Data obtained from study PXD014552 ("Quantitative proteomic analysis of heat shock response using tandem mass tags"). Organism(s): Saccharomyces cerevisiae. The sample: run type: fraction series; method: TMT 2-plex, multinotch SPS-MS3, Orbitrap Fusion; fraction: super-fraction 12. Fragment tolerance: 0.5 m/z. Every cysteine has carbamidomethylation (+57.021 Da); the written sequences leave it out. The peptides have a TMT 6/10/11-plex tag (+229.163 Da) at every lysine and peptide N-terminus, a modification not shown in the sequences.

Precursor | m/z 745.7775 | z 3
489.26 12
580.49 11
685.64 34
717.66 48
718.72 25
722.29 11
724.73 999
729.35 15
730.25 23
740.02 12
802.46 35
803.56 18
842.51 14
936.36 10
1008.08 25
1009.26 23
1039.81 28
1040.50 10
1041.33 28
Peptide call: unknown
Neutral mass: 2234.311 Da